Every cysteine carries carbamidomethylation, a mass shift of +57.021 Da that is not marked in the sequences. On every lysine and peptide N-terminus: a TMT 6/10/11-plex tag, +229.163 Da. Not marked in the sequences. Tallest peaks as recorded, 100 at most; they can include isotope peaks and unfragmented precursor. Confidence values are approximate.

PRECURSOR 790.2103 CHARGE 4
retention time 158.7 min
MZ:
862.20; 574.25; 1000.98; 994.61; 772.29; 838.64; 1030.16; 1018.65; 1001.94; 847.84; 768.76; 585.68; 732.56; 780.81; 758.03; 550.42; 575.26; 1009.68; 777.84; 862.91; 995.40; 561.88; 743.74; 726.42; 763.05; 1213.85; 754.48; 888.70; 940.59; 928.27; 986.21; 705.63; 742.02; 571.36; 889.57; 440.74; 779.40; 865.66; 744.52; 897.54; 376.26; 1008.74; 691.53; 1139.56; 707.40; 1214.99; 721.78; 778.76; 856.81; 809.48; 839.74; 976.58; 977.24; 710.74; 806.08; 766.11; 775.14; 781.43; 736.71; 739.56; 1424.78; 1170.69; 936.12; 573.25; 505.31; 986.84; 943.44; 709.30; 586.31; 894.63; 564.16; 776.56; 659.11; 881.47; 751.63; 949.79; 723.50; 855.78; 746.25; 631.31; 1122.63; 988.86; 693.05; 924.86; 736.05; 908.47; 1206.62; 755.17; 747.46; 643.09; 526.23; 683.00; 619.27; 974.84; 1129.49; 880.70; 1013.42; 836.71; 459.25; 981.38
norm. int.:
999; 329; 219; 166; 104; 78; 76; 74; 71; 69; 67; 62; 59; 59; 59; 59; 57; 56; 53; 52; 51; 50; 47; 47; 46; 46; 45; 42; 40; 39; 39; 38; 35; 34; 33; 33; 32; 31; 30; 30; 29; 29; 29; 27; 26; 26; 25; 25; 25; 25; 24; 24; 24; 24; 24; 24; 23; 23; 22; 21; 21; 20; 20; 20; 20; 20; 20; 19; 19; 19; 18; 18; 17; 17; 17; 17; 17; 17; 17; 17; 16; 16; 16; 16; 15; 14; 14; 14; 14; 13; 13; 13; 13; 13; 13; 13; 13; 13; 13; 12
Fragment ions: y1 = 376.26, b3 = 574.25, b3 isotope = 575.26, b10++ = 742.02, y10++ = 838.64, y17+++ = 862.20, b13++ = 897.54, y13++ = 994.61, y4 = 1009.68, b15++ = 1018.65, y14++ = 1030.16, b7 = 1170.69
Candidate: TQDPAKAPNTPDVLEIEFKK, 0.99
PTMs: only the fixed ones
Precursor error: -2.7 ppm
Backbone bonds with an ion: 8 of 19
Source protein: Argininosuccinate synthase (Ass1, P09034)
Neutral mass: 3156.812 Da
Order not shown by the fragments: T1-D3, P4-K6, P8-T10, P11-V13, L14-E15, E17-K19

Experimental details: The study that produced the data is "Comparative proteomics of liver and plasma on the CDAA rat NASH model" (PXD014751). Sample species: Rattus norvegicus. Sample conditions: strain: Han Wistar (RjHan:WI); time: 12 weeks on diet; diet: CDAA and CSAA animals mixed in one TMT plex. Proteins were subjected to digestion with trypsin. The instrument in this experiment was Orbitrap Fusion Lumos; ions were fragmented by CID. Fragment masses are of low resolution, good to about 0.5 m/z.